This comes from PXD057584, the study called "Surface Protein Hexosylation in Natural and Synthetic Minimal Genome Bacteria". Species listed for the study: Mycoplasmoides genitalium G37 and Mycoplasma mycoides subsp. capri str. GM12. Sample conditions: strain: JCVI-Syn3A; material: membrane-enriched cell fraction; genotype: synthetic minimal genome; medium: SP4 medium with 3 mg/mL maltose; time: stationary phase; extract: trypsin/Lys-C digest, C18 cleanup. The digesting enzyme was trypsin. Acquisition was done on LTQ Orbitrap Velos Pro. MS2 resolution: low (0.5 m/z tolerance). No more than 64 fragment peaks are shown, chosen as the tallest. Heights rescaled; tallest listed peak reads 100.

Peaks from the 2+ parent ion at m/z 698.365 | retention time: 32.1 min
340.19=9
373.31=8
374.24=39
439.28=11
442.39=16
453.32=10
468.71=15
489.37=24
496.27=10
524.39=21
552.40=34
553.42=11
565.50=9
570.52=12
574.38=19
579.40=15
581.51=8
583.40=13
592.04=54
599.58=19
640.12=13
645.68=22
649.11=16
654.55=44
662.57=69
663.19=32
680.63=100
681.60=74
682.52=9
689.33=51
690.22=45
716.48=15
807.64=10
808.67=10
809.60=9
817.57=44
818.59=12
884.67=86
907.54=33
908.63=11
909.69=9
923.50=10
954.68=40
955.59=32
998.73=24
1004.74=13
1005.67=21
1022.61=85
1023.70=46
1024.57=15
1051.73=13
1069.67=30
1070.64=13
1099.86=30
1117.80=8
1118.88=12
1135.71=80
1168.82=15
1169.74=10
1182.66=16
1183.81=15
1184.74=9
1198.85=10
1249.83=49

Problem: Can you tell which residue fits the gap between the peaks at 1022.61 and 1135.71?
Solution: The residue mass of leucine or isoleucine (L/I) is 113.08, which matches the gap of 113.10.

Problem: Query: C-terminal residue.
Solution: Residue: lysine (K).

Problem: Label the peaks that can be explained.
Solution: 1022.61 b9; 1135.71 b10; 592.04 y10^2+; 689.33 p-H2O^2+; 1249.83 b11; 1023.70 b9 isotope; 817.57 y7; 954.68 y8; 374.24 y3; 907.54 b8; 1069.67 y9; 489.37 y4; 1005.67 b9-NH3; 442.39 b4; 649.11 y11^2+; 1182.66 y10; 716.48 y6; 579.40 b5; 1183.81 y10 isotope; 1070.64 y9 isotope; 818.59 y7 isotope; 908.63 b8 isotope

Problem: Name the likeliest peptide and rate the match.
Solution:
1. VNLDHTNIDINK 99%